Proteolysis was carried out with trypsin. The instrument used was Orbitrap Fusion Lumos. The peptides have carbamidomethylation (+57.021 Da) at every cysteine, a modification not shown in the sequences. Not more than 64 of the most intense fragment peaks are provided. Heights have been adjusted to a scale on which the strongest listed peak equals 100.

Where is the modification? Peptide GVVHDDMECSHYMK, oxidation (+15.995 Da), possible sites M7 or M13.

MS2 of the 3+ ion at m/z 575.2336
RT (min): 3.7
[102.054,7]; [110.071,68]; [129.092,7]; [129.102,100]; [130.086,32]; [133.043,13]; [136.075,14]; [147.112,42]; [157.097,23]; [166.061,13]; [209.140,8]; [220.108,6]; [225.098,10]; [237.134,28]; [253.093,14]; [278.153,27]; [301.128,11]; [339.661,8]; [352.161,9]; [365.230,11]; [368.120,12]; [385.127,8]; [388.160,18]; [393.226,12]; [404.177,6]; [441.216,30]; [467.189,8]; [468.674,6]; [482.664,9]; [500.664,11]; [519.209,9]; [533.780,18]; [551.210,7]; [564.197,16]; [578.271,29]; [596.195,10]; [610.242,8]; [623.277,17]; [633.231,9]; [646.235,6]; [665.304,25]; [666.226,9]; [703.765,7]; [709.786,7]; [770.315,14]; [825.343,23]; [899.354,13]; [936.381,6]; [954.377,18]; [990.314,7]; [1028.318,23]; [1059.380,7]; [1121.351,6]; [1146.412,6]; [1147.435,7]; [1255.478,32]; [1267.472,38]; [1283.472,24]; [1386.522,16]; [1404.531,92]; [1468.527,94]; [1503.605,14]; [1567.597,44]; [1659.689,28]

The signal assigned to y2 at 278.153, y3 at 441.216 and y4 at 578.271 is compatible with M7 and not with M13. Localized to M7: GVVHDDM(+15.99)ECSHYMK.

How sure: near certain
Assigned peaks:
y1: 147.112
y2: 278.153
y3: 441.216
y4: 578.271
y5: 665.304
y6: 825.343
y7: 954.377
y8^2: 551.210
y11: 1468.527
y12: 1567.597
b2: 157.097
b4: 393.226
b6: 623.277
b7: 770.315
b8: 899.354
b9: 1059.380
b10: 1146.412
b11: 1283.472
y1-17: 130.086
y7-18: 936.381
y8-64^2: 519.209
y10-64: 1267.472
y11-64: 1404.531
y12-64: 1503.605
b11-18^2: 633.231
a2: 129.102
a4: 365.230
a11: 1255.478
internal VH-28: 209.140
internal SH: 225.098
internal VH: 237.134
internal HD: 253.093
internal HY: 301.128
internal VHD: 352.161
internal HDD: 368.120
internal CSH: 385.127
internal SHY: 388.160
internal VHDD: 467.189
Imm-E: 102.054
Imm-H: 110.071
Imm-C(cam): 133.043
Imm-Y: 136.075